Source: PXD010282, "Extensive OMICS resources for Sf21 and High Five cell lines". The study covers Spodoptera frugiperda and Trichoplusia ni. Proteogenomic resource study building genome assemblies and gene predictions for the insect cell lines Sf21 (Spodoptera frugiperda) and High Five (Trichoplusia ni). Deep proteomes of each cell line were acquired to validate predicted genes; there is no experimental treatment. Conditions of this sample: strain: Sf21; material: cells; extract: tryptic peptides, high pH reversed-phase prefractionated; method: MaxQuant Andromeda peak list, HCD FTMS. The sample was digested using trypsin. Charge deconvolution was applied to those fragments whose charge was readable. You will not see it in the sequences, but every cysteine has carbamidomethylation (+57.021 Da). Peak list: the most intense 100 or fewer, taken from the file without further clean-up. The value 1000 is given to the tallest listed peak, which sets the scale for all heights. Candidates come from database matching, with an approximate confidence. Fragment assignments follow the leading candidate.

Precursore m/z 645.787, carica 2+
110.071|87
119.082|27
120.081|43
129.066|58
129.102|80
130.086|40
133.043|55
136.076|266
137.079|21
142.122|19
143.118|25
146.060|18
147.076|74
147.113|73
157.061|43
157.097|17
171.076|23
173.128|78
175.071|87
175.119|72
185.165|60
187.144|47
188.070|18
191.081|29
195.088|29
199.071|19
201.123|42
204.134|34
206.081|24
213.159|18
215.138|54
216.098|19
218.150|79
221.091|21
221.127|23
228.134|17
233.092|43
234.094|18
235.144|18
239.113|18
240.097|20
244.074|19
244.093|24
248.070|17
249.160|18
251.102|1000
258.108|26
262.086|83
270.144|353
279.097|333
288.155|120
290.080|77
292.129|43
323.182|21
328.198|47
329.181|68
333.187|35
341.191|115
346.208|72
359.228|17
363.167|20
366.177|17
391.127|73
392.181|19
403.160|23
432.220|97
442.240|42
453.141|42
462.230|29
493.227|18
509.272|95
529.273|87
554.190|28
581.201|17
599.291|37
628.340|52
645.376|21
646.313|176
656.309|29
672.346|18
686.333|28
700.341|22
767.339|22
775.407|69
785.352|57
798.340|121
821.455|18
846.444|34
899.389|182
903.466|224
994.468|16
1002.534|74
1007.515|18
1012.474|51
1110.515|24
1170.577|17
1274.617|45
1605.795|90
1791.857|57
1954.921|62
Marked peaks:
mz,ion
251.102,a2
279.097,b2
136.076,imm. Y
899.389,y7
798.340,y6
509.272,y4
129.102,y1-18
218.150,y2
391.127,int. TCE
147.113,y1
346.208,y3
329.181,y3-17
133.043,imm. C(cam)
1012.474,y8
328.198,y3-18
453.141,int. CEY
201.123,y2-17
130.086,y1-17
554.190,int. TCEY
137.079,imm. Y isotope
363.167,int. YQA
392.181,b3
493.227,b4
581.201,int. CEYQ
994.468,y8-18
Interpretation: DYLTCEYQAK, very strong, 99%
PTMs: only the fixed ones
Molecular formula: C56H83N13O20S
Matched intensity: 44%
Cleavages seen: 7 of 9
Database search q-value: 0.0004
Order not shown by the fragments: D1-Y2, C5-E6